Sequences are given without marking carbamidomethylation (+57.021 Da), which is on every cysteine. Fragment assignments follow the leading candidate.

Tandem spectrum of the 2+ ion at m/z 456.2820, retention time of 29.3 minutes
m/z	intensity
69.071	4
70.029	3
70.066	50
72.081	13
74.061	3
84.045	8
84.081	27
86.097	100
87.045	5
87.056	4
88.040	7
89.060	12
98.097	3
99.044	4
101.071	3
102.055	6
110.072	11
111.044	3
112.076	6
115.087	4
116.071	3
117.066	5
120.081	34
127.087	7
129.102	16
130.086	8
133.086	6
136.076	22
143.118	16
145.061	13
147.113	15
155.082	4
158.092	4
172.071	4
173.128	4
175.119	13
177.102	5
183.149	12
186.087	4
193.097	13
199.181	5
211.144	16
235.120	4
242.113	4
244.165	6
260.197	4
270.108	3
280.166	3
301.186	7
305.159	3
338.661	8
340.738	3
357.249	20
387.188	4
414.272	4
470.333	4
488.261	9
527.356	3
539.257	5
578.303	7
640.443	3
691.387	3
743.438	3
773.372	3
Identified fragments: 147.113 is y1, 260.197 is y2, 357.249 is y3, 470.333 is y4, 340.738 is y6^2+, 145.061 is b2, 129.102 is y1-18, 130.086 is y1-17, 117.066 is a2, 242.113 is int GSP, 70.066 is immonium P, 84.081 is immonium K-17, 86.097 is immonium L/I
Best match: SGSPLIPLK
Estimated confidence: weak, 50%
Alternatives: SGSPLLPLK - weak, 50%
Observed mass: 910.549 Da

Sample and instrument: Enzymatic digestion was performed using trypsin. Peptides were fragmented with HCD.